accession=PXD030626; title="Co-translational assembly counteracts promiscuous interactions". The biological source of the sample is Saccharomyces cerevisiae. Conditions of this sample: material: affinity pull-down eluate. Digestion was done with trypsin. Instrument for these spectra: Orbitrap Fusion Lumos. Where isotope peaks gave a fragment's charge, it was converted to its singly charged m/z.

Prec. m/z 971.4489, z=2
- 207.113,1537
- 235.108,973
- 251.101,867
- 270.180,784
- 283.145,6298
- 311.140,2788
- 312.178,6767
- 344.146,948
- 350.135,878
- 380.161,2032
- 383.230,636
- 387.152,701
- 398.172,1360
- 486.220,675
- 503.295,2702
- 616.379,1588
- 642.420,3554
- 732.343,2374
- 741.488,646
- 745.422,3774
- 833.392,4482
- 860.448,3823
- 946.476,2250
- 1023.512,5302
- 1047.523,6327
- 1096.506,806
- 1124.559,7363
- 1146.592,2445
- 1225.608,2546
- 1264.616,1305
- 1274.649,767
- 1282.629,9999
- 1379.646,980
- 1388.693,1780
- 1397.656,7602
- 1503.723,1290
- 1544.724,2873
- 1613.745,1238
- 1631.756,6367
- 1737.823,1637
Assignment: FYSFDGTTYDEISQIR
Probability: 0.99
Runners-up: -
Mods: none
Chemical formula: C88H124N20O30
Share of listed intensity explained: 66%
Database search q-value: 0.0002
From protein: Acetyl-CoA carboxylase, mitochondrial (HFA1, P32874)
Position in protein: 1321-1336
Residues whose order the peaks leave open: F1-Y2, S13-R16
Fragment assignments: 207.11 int SF-CO | 235.11 int SF | 251.10 int YS | 283.15 a2 | 311.14 b2 | 350.14 int SFD | 380.16 b3-H2O | 398.17 b3 | 503.30 y4 | 616.38 y5 | 745.42 y6 | 860.45 y7 | 1023.51 y8 | 1124.56 y9 | 1225.61 y10 | 1264.62 y11-H2O | 1282.63 y11 | 1379.65 y12-H2O | 1397.66 y12 | 1544.72 y13 | 1613.75 y14-H2O | 1631.76 y14